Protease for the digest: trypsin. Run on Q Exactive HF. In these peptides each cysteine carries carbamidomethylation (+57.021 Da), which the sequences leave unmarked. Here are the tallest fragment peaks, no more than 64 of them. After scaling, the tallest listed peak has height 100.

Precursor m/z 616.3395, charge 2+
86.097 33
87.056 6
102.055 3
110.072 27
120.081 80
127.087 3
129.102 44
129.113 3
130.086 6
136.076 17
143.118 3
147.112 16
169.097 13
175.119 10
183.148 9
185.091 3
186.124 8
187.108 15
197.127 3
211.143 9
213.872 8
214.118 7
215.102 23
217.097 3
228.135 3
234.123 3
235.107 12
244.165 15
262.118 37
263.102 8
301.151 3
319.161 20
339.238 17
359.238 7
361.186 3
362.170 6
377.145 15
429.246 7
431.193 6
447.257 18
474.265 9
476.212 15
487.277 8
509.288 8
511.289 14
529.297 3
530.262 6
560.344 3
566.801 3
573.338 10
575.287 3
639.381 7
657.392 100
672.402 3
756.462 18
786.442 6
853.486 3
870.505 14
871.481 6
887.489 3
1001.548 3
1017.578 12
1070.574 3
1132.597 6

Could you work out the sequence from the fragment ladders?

Given a precursor m/z of 616.3395 and a charge of 2+, the neutral mass equals 1230.664 Da.

y ladder, read from the C-terminal end, beginning with water plus a proton (19.018):
y1 147.112: +128.094 = K
y3 319.161: +172.049 = tentatively D + G, order unknown
y4 447.257: +128.096 = K
y5 560.344: +113.087 = L/I
y6 657.392: +97.048 = P
y7 756.462: +99.070 = V
y8 870.505: +114.043 = N
y9 1017.578: +147.073 = F
y10 1132.597: +115.019 = D
Final y -> MH+: 99.07 = V

b-ion ladder, read starting at the N-terminus, from a single proton (1.007):
b2 215.102: +214.095 = tentatively D + V, order unknown
b3 362.170: +147.068 = F
b4 476.212: +114.042 = N
b5 575.287: +99.075 = V

Sequence with mass gaps: VDFNVPLK{172.049}K. Mass does not tell L from I, so L stands for either.

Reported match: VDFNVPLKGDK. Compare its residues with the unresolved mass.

GD accounts for the 172.049 gap (calc. 172.048).
Total: 1230.661 Da calculated, 1230.664 Da from the precursor.

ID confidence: 99%
Peak annotations:
m/z 86.097: imm L/I
m/z 87.056: imm N
m/z 120.081: imm F
m/z 129.102: y(1)-H2O
m/z 130.086: y(1)-NH3
m/z 147.112: y(1)
m/z 183.148: int. PL-CO
m/z 186.124: int. KG
m/z 187.108: a(2)
m/z 197.127: int. VP
m/z 211.143: int. PL
m/z 214.118: int. NV
m/z 215.102: b(2)
m/z 234.123: int. FN-CO
m/z 235.107: int. DF-CO
m/z 262.118: int. FN
m/z 263.102: int. DF
m/z 301.151: y(3)-H2O
m/z 319.161: y(3)
m/z 339.238: int. PLK
m/z 361.186: int. FNV
m/z 362.170: b(3)
m/z 377.145: int. DFN
m/z 429.246: y(4)-H2O
m/z 447.257: y(4)
m/z 476.212: b(4)
m/z 509.288: y(9)++
m/z 511.289: int. PLKGD
m/z 560.344: y(5)
m/z 566.801: y(10)++
m/z 575.287: b(5)
m/z 639.381: y(6)-H2O
m/z 657.392: y(6)
m/z 756.462: y(7)
m/z 853.486: y(8)-NH3
m/z 870.505: y(8)
m/z 1017.578: y(9)
m/z 1132.597: y(10)